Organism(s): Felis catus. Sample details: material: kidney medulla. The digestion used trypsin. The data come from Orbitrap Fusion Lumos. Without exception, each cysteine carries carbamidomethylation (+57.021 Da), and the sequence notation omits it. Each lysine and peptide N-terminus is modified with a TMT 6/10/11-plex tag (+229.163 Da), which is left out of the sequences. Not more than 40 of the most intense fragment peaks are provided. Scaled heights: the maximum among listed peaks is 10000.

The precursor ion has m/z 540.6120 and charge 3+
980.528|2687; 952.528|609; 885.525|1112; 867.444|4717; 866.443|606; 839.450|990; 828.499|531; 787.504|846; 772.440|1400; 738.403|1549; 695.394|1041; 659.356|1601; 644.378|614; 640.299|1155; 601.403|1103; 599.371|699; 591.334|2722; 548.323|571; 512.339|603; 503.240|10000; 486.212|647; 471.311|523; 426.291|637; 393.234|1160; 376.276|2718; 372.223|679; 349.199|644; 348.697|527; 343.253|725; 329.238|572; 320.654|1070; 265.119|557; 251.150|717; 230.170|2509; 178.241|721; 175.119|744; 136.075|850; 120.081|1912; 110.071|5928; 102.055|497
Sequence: VFDFELHPACR, 99%
Mods: only the fixed ones
Precursor mass error: +0.8 ppm
Bonds covered: 7 of 10
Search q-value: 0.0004
Protein match: Procollagen C-endopeptidase enhancer (PCOLCE, A0ABI7W876)
Taxon: Felis catus
Measured neutral mass: 1618.814 Da
Order not shown by the fragments: F2-D3, P8-C10
Fragment ions: 102.055 imm(E), 110.071 imm(H), 120.081 imm(F), 175.119 y1, 230.170 tag ion, 251.150 internal LH, 320.654 y5^2, 329.238 b1, 486.212 y4-NH3, 503.240 y4, 591.334 b3, 640.299 y5, 738.403 b4, 839.450 a5, 867.444 b5, 952.528 a6, 980.528 b6